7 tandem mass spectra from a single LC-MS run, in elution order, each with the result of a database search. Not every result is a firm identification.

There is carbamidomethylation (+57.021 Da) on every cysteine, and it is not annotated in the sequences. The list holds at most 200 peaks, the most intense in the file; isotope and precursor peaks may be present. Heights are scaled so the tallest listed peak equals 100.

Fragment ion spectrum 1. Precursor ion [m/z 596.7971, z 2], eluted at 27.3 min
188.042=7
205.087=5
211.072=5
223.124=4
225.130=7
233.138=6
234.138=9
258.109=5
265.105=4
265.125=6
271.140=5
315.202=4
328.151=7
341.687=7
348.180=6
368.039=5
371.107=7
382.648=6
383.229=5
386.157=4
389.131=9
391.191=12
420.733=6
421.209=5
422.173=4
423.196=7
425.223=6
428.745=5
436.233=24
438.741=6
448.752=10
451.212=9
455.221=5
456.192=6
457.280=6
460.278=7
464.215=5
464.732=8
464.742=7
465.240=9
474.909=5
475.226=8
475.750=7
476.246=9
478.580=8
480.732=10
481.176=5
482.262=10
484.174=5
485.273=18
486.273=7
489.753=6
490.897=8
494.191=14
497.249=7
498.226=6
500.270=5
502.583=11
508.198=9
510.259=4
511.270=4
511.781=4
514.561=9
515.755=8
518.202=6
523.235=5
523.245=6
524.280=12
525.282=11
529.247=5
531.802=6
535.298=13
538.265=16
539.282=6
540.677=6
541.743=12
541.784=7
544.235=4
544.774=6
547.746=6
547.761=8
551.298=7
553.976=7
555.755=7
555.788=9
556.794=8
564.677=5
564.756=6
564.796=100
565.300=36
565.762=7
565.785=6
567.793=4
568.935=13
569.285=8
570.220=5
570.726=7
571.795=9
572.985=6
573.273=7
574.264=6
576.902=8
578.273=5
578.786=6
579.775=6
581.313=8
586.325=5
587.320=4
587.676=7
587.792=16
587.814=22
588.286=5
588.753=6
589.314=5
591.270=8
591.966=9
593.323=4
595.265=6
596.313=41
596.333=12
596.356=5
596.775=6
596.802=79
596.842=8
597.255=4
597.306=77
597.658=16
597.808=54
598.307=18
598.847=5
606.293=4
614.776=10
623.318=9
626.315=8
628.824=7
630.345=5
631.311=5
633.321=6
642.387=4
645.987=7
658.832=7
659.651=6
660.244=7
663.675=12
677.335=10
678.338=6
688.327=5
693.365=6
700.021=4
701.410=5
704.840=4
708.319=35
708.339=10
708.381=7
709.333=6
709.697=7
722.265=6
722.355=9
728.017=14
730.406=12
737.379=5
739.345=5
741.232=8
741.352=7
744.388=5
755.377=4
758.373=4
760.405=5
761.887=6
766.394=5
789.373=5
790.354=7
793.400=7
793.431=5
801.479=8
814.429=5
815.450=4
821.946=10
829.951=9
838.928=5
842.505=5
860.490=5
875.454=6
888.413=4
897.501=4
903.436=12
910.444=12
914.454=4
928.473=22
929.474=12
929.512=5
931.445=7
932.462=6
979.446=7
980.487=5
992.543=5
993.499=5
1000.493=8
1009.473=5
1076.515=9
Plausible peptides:
1. KADAVTLDGGM[Oxidation]V	possible, 45%
Measured neutral mass: 1191.580 Da
Fragment assignments:
265.125  y2
341.687  b7-17^2
436.233  b9^2
457.280  a5
464.742  b10^2
485.273  b5
486.273  b5 13C
494.191  y5
529.247  b11-18^2
538.265  b11^2
564.796  parent-64^2
565.300  parent-64^2 13C
569.285  b6-17
586.325  b6
587.792  parent-18^2
596.802  parent^2
597.306  parent^2 13C
597.808  parent^2 13C2
598.307  parent^2 13C3
708.319  y7
789.373  y8-18
814.429  b8
928.473  b10
929.474  b10 13C
1000.493  y11-64

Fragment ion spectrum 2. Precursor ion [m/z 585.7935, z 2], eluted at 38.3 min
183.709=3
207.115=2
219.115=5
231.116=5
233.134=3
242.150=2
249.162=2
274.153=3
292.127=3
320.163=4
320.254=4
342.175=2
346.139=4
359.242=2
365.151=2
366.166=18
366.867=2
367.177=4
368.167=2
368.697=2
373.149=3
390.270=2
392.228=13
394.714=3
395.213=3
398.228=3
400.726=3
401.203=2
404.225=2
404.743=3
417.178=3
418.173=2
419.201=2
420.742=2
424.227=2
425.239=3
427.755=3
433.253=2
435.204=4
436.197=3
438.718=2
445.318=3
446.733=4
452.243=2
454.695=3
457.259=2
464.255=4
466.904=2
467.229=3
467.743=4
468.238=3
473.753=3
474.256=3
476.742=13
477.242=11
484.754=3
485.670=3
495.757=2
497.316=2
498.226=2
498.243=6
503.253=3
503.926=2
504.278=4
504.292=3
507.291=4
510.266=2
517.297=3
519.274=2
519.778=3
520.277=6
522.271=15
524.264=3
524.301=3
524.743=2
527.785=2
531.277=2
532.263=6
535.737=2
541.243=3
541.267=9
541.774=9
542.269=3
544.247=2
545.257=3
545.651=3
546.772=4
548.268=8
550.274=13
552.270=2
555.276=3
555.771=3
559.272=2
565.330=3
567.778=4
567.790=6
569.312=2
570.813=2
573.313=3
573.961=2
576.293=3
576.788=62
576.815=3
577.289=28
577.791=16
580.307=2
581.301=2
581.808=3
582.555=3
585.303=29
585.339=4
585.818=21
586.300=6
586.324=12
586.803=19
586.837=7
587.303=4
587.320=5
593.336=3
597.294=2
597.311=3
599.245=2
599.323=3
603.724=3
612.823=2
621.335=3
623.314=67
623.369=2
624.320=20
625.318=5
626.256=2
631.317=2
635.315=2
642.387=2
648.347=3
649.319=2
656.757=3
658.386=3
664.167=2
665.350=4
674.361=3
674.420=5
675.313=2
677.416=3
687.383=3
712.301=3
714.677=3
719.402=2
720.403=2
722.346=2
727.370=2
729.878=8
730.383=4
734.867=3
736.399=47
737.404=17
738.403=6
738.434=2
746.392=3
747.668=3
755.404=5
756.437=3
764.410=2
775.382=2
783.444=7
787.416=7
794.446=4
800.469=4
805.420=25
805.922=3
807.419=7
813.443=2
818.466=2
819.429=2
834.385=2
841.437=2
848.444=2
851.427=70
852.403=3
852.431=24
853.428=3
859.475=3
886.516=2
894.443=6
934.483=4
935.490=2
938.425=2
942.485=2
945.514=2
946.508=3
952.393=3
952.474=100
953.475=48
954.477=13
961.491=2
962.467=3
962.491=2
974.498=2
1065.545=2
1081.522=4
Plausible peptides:
1. AFTDLTRPYS	confident, 99%
Modified residues: none
Chemical formula: C53H79N13O17
Intensity explained: 54%
Measured neutral mass: 1169.572 Da
Cleavage: one end was not made by the enzyme
Fragment assignments:
219.115  b2
320.163  b3
366.166  y3
417.178  b4-18
476.742  y8^2
477.242  y8^2 13C
520.277  a5
522.271  y4
524.264  b9-18^2
541.267  y9-18^2
541.774  y9-18^2 13C
548.268  b5
550.274  y9^2
576.788  parent-18^2
577.289  parent-18^2 13C
577.791  parent-18^2 13C2
623.314  y5
624.320  y5 13C
625.318  y5 13C2
649.319  b6
736.399  y6
737.404  y6 13C
738.403  y6 13C2
787.416  b7-18
805.420  b7
851.427  y7
852.431  y7 13C
853.428  y7 13C2
952.474  y8
953.475  y8 13C
954.477  y8 13C2
1065.545  b9
1081.522  y9-18

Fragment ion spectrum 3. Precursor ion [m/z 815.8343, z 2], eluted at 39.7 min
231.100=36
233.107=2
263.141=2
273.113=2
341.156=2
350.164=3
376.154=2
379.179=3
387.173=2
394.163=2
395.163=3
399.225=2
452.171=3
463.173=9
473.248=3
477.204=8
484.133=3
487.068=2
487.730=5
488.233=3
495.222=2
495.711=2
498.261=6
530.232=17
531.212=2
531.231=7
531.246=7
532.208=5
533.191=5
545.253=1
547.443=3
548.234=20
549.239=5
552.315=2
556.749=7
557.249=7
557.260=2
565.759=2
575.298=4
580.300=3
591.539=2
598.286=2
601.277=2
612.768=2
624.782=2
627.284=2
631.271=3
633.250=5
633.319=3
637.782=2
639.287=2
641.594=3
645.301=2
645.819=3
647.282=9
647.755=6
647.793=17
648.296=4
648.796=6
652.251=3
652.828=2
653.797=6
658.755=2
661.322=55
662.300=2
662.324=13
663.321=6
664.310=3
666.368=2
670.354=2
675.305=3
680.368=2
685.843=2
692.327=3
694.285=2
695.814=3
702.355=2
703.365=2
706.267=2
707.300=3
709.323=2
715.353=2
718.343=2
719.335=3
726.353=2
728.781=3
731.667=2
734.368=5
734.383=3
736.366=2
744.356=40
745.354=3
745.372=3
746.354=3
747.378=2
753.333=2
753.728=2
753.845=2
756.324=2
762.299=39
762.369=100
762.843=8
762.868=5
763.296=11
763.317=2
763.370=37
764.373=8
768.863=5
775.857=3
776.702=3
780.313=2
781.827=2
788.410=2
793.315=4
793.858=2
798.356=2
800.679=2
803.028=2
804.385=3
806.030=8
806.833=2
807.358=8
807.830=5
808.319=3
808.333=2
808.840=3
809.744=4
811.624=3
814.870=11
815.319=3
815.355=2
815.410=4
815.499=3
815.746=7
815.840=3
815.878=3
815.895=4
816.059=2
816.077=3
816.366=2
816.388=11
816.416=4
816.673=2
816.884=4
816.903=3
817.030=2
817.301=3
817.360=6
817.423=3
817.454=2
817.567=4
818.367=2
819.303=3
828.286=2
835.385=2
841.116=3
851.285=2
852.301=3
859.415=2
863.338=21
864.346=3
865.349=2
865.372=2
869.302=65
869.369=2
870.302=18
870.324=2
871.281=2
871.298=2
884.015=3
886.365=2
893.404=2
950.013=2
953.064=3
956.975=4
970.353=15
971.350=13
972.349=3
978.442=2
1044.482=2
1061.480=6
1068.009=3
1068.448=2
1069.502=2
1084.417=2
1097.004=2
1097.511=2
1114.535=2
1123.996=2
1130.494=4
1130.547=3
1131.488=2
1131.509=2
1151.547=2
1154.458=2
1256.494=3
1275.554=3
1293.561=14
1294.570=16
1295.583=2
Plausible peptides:
1. M[Oxidation]VETALTPDSCYP[Oxidation]D	unlikely, 20%
2. M[Oxidation]VETALTP[Oxidation]DSCYPD	unlikely, 15%
The fragments leave the site open.
Measured neutral mass: 1629.654 Da
Fragment assignments (best match):
376.154  b3
477.204  b4
530.232  b5-18
531.231  b5-18 13C
548.234  b5
549.239  b5 13C
661.322  b6
662.324  b6 13C
744.356  b7-18
745.354  b7-18 13C
762.369  b7
806.833  parent-18^2
851.285  y7-18
859.415  b8
869.302  y7
870.302  y7 13C
871.298  y7 13C2
970.353  y8
971.350  y8 13C
972.349  y8 13C2
1061.480  b10
1154.458  y10

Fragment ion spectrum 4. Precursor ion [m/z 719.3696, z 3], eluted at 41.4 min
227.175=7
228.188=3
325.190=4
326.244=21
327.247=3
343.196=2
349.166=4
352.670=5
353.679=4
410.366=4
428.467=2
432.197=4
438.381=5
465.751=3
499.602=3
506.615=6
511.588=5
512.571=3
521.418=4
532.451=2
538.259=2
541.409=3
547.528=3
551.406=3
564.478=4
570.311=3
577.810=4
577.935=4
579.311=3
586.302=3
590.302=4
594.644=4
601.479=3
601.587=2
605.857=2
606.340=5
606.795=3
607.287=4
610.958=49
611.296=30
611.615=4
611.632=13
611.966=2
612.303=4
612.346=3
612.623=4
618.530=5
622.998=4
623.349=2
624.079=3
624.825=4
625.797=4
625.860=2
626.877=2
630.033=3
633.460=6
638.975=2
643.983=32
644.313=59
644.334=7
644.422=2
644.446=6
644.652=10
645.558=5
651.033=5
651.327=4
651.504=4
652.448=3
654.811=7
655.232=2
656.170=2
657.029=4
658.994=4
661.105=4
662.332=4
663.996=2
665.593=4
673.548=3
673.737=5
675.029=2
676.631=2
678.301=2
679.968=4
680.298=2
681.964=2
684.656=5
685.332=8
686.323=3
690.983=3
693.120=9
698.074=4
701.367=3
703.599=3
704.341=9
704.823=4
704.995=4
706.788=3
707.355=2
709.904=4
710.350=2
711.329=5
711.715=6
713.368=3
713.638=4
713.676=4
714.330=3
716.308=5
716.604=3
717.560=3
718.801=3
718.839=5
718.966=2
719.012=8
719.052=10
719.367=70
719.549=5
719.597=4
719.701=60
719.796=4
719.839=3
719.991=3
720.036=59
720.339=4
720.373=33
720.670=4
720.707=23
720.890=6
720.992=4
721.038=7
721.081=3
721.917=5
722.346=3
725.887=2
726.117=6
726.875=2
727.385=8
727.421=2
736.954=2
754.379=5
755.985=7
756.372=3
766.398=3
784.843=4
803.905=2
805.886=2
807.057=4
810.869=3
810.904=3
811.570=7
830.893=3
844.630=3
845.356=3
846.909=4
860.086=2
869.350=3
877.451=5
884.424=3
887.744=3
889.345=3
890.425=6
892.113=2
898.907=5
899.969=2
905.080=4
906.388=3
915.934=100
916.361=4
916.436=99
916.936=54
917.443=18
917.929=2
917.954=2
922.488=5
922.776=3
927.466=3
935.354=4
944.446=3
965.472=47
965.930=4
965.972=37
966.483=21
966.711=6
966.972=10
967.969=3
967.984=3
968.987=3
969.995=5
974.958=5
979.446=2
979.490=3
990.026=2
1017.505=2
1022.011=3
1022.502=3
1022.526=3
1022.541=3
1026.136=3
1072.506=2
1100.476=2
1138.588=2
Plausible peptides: unknown
Measured neutral mass: 2155.087 Da

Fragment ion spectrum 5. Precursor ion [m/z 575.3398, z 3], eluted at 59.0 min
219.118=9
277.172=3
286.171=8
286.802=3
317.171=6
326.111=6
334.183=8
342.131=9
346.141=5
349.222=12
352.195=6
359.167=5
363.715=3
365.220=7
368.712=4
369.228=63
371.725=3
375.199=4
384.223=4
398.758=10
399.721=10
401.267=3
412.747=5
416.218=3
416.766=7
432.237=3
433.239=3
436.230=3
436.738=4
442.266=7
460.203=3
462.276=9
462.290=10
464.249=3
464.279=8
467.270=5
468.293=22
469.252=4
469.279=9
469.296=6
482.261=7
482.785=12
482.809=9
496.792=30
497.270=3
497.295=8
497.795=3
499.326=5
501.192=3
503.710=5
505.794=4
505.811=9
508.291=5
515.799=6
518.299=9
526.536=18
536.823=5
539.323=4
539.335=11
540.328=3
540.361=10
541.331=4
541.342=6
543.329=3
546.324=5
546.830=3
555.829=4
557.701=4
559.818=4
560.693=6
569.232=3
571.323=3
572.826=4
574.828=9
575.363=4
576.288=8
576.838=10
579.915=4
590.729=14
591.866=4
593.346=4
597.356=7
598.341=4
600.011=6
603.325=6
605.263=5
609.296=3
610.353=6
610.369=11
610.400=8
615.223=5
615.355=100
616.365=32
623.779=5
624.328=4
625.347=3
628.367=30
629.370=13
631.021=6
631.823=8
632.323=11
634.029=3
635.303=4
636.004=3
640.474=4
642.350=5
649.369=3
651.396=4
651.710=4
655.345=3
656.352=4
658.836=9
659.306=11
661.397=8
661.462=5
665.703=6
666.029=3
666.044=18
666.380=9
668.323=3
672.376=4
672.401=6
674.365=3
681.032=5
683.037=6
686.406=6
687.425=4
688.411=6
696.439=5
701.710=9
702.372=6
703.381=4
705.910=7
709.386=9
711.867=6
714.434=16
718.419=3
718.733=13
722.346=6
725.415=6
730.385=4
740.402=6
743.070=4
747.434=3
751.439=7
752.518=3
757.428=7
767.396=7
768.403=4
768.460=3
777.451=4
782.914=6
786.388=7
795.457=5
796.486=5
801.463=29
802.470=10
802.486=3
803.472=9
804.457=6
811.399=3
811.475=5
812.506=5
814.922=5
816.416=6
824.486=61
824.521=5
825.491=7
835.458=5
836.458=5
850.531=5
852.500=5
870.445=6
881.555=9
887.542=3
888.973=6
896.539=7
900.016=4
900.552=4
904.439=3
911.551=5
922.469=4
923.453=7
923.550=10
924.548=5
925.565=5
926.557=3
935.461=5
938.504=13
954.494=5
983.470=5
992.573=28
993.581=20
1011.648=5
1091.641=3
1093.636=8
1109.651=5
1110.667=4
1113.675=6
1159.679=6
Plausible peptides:
1. KAEVLSPVVSVFVPPR	confident, 99%
Modified residues: none
Chemical formula: C81H134N20O21
Intensity explained: 35%
Measured neutral mass: 1722.998 Da
Cleavage: one end was not made by the enzyme
Fragment assignments:
352.195  y3-17
369.228  y3
412.747  b8^2
462.276  b9^2
468.293  y4
469.296  y4 13C
496.792  b10-18^2
497.295  b10-18^2 13C
497.795  b10-18^2 13C2
505.794  b10^2
541.342  b5
546.324  b11-18^2
546.830  b11-18^2 13C
598.341  y5-17
610.353  b6-18
615.355  y5
628.367  b6
629.370  int PVVSVF
714.434  y6
718.419  b14-17^2
725.415  b7
801.463  y7
802.470  y7 13C
803.472  y7 13C2
824.486  b8
825.491  b8 13C
923.550  b9
924.548  b9 13C
992.573  b10-18
993.581  b10-18 13C
1091.641  b11-18
1109.651  b11

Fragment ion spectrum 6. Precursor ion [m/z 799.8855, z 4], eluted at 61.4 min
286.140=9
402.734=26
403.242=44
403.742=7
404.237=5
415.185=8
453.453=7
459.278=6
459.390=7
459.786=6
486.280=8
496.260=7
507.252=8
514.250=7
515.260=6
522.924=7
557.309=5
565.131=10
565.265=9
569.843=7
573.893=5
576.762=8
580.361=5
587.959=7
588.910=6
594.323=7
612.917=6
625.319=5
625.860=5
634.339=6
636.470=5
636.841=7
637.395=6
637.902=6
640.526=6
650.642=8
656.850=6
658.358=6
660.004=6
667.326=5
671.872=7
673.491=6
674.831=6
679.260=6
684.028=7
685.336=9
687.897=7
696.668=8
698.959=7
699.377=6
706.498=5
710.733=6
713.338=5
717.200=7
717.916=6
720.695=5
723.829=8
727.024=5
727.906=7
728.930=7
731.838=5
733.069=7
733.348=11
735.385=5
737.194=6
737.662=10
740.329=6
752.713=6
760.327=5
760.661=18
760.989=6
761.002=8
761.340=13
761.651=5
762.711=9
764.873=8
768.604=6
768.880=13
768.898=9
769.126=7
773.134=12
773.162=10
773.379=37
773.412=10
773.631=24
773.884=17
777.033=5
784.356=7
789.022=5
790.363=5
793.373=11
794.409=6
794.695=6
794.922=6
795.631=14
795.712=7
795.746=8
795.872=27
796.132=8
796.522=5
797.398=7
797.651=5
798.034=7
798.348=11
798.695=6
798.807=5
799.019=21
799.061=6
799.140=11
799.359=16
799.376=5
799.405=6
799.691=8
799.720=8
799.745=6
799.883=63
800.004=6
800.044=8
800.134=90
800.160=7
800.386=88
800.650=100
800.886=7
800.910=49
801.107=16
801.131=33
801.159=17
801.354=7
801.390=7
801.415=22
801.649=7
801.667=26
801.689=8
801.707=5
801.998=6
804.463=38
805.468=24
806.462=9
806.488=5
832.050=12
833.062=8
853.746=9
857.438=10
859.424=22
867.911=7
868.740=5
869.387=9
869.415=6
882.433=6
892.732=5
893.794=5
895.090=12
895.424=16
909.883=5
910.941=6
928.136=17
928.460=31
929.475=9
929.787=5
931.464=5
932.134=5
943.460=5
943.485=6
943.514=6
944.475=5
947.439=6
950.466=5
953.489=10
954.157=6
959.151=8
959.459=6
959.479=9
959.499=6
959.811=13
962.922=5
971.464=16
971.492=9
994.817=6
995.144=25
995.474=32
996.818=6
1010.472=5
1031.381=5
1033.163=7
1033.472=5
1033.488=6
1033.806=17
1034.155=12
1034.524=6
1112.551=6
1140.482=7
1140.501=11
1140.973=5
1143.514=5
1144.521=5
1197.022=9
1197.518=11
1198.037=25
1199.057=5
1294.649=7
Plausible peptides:
1. VDAEVW[Oxidation]KQGDTFSCM[Oxidation]VGHEALPLAFTQK	unlikely, 25%
Measured neutral mass: 3195.513 Da
Fragment assignments:
286.140  b3
402.734  y7^2
415.185  b4
459.278  y8^2
486.280  y9-17^2
514.250  b5
515.260  b9^2
594.323  y5
731.838  b13-17^2
740.329  b13^2
760.661  b20^3
760.989  b20^3 13C
761.002  b20^3 13C
761.340  b20^3 13C2
795.631  parent-17^4
799.883  parent^4
800.134  parent^4 13C
800.386  parent^4 13C2
804.463  y7
805.468  y7 13C
859.424  y15^2
895.090  y23^3
895.424  y23^3 13C
962.922  b17-18^2
994.817  y26^3
1033.163  y27^3
1033.488  y27^3 13C
1140.482  b20^2
1197.022  b21^2
1197.518  b21^2 13C

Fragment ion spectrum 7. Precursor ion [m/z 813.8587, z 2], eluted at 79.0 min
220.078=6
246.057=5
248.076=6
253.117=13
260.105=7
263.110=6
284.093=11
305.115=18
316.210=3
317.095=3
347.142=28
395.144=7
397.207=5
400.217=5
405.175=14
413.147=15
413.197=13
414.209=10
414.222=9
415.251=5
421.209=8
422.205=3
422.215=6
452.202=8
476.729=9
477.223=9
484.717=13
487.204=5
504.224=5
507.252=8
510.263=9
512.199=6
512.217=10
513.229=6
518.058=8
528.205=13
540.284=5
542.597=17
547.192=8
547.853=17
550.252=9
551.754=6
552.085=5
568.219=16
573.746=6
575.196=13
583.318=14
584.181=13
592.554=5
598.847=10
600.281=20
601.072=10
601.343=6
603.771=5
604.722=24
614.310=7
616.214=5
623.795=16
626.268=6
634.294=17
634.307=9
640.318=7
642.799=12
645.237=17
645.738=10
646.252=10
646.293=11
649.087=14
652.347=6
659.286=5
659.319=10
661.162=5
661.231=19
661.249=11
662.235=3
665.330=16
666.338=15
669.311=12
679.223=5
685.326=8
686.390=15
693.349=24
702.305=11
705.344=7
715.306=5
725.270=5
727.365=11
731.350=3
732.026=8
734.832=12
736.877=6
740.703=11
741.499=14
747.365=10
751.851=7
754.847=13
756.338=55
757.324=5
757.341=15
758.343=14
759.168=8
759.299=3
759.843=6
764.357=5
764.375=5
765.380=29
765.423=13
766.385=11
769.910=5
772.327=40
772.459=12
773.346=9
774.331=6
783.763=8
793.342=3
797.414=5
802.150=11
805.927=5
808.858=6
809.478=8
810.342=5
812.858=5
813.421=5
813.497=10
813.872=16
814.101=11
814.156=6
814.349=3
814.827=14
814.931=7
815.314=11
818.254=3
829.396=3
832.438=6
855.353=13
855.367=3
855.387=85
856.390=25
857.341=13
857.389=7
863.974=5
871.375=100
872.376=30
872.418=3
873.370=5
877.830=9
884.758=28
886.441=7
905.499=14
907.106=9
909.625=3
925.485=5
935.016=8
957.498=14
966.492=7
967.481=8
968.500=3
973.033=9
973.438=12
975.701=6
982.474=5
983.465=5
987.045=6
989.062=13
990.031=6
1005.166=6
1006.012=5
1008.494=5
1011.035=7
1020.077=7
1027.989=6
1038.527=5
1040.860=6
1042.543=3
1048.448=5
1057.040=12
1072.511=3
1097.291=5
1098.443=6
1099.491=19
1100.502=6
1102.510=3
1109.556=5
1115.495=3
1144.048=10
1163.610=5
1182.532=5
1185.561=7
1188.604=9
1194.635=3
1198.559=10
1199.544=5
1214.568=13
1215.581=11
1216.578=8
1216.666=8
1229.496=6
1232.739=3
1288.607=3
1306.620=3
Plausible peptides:
1. APCNW[Dioxidation]PLPFVCSF	unlikely, 35%
Measured neutral mass: 1625.703 Da
Fragment assignments:
253.117  y2
395.144  y3-18
413.147  y3
512.217  y4
659.286  y5
661.249  b5
756.338  y6
757.341  y6 13C
758.343  y6 13C2
871.375  b7
872.376  b7 13C
1115.495  b9
1214.568  b10
1215.581  b10 13C
1216.578  b10 13C2

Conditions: The sample analysed here came from Bos taurus. Sample details: material: feces; setting: rewilded free-ranging herd, forest and coastal foraging; extract: microbial cell protein, in-gel tryptic digest. Protein cleavage by trypsin. Note that the instrument was timsTOF Pro.